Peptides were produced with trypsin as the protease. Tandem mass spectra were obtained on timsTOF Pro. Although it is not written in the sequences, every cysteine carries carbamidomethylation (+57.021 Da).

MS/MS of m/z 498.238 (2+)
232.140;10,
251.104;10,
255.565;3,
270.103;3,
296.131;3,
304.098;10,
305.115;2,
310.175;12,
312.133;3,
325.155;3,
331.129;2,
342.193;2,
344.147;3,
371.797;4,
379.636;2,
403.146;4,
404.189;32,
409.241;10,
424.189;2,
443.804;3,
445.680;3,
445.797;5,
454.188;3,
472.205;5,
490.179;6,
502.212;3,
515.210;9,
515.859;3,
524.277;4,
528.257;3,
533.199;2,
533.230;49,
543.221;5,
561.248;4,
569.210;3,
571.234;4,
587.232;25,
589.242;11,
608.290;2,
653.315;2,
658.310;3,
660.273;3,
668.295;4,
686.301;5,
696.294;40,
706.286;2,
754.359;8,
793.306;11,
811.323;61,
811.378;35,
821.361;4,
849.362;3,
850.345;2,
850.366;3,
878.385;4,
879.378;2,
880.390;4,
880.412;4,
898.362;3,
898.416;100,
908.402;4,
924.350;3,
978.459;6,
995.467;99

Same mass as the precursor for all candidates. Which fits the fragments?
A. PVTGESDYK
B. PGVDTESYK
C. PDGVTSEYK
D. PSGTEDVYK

Result: D, PSGTEDVYK. Matched b and y fragment ions: 4 for A, 4 for B, 4 for C and 11 for D.

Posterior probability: 99%
Ion assignments: 310.175 y2 | 325.155 b4-18 | 344.147 internal-EDV | 403.146 internal-GTED | 409.241 y3 | 454.188 b5-18 | 472.205 b5 | 524.277 y4 | 587.232 b6 | 653.315 y5 | 668.295 b7-18 | 686.301 b7 | 754.359 y6 | 811.378 y7 | 849.362 b8 | 850.366 b8 isotope | 880.412 y8-18 | 898.416 y8 | 995.467 parent